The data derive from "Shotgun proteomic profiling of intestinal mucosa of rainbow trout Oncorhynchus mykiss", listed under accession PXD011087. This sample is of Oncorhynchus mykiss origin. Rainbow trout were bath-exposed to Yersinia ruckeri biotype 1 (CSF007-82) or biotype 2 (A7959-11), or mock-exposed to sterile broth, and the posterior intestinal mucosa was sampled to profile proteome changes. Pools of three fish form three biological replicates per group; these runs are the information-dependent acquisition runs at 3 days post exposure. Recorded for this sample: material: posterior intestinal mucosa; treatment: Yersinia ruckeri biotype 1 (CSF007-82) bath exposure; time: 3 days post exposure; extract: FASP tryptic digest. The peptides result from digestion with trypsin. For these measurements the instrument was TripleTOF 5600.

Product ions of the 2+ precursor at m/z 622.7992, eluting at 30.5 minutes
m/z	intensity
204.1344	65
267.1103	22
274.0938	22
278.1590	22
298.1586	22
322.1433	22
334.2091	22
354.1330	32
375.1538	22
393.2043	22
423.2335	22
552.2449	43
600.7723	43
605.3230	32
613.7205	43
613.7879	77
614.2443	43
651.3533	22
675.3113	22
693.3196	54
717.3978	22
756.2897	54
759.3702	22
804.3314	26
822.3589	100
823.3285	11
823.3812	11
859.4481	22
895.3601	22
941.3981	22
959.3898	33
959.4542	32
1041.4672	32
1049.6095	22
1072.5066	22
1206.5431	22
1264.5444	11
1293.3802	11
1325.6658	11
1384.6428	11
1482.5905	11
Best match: ATIHESWTDGK
Chance of being right: 90%
Runners-up: none
Modifications: none
Formula: C54H81N15O19
Intensity explained: 35%
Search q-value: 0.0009
Precursor neutral mass: 1243.584 Da
Order not fixed by the main ion series: A1-T2, I3-H4, S6-D9, G10-K11
Identified fragments: y2 (204.1344), y6 (693.3196), y7 (822.3589), y9 (1072.5066), b4 (423.2335), b9 (1041.4672), y6-18 (675.3113), y8-18 (941.3981), precursor-18^2 (613.7879)